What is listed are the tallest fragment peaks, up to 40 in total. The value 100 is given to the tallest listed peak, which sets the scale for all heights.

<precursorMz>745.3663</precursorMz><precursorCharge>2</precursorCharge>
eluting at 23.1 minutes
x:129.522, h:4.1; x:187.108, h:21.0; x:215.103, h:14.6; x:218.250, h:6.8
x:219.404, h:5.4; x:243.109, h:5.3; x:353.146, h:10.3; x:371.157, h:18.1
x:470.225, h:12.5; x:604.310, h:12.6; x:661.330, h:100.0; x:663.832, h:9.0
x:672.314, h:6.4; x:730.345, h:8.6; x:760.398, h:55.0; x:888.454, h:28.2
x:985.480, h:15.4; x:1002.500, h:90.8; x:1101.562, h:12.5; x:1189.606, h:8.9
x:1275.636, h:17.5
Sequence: DVSSVNQVGSDQVR [0.99]
Modifications: none
Error: +0.8 ppm
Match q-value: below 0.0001
Taxon: Ferrimicrobium acidiphilum
Cleavage: one end was not made by the enzyme
Labelled peaks: 661.330 [y6]; 1002.500 [y9]; 760.398 [y7]; 888.454 [y8]; 187.108 [a2]; 371.157 [b4-H2O]; 1275.636 [y12]; 985.480 [y9-NH3]; 215.103 [b2]; 604.310 [y5]; 1101.562 [y10]; 470.225 [b5-H2O]; 730.345 [b7]; 243.109 [int NQ]

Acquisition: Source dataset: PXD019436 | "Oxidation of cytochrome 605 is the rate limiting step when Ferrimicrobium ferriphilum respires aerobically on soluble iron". Sample: Ferrimicrobium acidiphilum DSM 19497. The sample: strain: DSM 19497; material: cells. The digestion used trypsin. Fragmentation: HCD; instrument: Orbitrap Fusion.